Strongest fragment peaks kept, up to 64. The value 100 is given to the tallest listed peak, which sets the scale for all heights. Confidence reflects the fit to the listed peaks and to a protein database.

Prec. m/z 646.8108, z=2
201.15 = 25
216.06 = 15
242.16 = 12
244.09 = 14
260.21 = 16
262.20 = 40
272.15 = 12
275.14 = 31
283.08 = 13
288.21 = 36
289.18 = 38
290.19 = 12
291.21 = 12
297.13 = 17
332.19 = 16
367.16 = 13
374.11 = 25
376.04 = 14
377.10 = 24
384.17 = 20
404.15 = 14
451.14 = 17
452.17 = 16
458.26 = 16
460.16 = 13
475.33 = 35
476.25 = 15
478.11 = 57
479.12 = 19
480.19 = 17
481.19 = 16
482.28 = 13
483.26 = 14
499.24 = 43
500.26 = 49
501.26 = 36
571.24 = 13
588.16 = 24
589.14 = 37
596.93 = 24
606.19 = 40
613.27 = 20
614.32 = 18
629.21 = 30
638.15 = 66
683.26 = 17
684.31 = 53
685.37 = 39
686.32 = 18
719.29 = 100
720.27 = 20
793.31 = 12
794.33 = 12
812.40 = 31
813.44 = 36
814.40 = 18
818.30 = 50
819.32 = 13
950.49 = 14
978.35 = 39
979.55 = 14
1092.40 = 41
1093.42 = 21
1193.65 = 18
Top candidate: VTNC(cam)VLQTDDK
Certainty: very high
Other candidates: -
Formula: C52H89N15O21S
Explained intensity: 34%
Ions assigned: y2 = 262.20, y3 = 377.10, y4 = 478.11, y5 = 606.19, y6 = 719.29, y7 = 818.30, y8 = 978.35, y9 = 1092.40, b2 = 201.15, y2-H2O = 244.09, y4-H2O = 460.16, b3-H2O = 297.13, y5-H2O or y10-H2O^2 = 588.16, y4 iso1 = 479.12, y6 iso1 = 720.27, y7 iso1 = 819.32, y9 iso1 = 1093.42

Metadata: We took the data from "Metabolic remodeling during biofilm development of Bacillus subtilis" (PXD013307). The specimen is from Bacillus subtilis subsp. subtilis NCIB 3610 = ATCC 6051 = DSM 10. The sample: strain: NCIB 3610; material: pellicle biofilm cells; time: 32 h. Proteins were cut into peptides with trypsin. Fragmentation by HCD. Fragments were measured at unit resolution, so match them within 0.5 m/z.